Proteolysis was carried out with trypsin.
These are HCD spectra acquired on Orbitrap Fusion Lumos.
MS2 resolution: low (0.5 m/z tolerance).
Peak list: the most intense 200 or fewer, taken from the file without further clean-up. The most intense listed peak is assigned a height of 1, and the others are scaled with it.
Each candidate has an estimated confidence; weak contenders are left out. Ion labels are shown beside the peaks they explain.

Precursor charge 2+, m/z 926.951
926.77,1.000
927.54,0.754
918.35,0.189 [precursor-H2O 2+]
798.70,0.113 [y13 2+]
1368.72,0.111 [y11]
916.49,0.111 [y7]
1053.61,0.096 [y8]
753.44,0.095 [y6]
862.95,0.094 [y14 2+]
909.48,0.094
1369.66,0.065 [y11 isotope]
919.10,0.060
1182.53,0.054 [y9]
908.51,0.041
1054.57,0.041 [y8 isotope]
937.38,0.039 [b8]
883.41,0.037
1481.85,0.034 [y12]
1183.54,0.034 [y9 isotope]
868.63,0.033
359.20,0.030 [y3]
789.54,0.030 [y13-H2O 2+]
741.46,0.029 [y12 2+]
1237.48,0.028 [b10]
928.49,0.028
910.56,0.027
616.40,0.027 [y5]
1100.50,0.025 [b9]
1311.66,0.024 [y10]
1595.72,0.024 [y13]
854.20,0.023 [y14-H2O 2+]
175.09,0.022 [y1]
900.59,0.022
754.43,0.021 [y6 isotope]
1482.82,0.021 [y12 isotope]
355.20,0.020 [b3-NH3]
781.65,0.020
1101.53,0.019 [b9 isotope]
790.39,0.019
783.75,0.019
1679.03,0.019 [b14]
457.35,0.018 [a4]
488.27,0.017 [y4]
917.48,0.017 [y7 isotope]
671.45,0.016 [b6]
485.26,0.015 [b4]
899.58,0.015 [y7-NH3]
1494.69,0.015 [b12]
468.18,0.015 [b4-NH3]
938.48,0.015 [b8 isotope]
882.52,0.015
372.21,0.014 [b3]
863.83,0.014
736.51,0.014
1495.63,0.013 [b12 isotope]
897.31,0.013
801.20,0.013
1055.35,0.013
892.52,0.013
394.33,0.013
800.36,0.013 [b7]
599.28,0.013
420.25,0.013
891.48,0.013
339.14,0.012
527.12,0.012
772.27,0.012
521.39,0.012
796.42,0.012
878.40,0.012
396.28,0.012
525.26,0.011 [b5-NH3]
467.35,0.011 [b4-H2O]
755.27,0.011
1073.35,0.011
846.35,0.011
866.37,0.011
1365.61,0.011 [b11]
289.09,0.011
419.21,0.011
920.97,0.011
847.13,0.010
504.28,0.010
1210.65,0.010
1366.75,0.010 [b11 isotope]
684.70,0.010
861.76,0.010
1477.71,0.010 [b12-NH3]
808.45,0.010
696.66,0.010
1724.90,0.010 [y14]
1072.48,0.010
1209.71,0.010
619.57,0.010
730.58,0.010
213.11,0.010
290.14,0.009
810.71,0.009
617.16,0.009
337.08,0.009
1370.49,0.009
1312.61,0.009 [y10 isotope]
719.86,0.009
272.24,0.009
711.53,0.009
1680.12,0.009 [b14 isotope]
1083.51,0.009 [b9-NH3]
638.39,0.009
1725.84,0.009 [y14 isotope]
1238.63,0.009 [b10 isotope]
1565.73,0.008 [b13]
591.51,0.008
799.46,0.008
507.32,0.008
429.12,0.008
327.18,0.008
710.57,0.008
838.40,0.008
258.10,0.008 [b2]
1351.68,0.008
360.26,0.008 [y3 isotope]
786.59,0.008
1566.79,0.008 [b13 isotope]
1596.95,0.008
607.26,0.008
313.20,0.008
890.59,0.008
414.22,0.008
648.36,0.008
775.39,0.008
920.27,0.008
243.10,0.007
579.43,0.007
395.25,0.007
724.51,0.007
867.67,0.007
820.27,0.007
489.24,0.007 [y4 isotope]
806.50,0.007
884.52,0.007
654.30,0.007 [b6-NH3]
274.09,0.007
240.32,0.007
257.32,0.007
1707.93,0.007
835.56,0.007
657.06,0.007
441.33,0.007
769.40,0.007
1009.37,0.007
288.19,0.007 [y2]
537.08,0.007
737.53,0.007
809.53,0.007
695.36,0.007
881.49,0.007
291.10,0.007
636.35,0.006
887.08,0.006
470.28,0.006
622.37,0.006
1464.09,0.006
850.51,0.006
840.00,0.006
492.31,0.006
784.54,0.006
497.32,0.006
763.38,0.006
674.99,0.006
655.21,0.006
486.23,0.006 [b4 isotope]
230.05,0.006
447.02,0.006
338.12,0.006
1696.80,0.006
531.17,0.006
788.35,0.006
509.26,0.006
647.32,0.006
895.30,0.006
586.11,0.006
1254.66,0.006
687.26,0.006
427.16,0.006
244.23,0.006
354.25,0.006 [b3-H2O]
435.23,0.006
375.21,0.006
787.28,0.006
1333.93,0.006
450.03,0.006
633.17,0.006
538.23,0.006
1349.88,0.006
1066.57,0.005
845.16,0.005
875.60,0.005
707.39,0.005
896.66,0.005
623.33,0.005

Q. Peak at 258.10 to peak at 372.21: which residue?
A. The residue mass of asparagine (N) is 114.04, which matches the gap of 114.11.

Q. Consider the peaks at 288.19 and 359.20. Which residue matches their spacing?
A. Difference 71.01, in line with alanine (A) (residue mass 71.04).

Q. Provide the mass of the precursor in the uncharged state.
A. 1851.887 Da, where the mass equals 2 times (m/z − 1.00728).

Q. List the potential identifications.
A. KENLGEEHYHQEALR (confidence 99%)